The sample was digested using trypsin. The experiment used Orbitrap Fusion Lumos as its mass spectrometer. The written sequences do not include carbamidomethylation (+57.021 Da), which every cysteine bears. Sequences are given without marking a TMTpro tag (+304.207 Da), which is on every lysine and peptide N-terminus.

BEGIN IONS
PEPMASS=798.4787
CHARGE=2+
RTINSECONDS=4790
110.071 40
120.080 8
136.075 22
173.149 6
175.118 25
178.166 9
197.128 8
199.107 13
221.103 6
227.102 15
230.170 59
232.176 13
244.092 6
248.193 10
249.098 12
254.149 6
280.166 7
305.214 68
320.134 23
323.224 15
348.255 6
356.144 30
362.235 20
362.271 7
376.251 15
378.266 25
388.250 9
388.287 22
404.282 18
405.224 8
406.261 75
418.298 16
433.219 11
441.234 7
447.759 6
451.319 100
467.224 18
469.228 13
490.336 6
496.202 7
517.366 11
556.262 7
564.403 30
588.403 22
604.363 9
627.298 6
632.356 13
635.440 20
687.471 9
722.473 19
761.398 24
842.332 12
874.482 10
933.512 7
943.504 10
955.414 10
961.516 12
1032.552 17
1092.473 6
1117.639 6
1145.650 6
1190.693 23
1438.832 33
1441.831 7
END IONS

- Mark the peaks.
  451.32 (y1), 564.40 (y2), 635.44 (y3), 722.47 (y4), 1190.69 (y8), 406.26 (b1), 632.36 (b3), 761.40 (b4), 874.48 (b5), 961.52 (b6), 1032.55 (b7), 943.50 (b6-H2O), 378.27 (a1), 604.36 (a3), 356.14 (internal PEE), 469.23 (internal PEEL), 556.26 (internal PEELS), 627.30 (internal PEELSA), 305.21 (tag ion)

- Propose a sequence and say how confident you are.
  - TPEELSAIK, probability 99%

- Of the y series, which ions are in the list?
  y1, y2, y3, y4 and y8.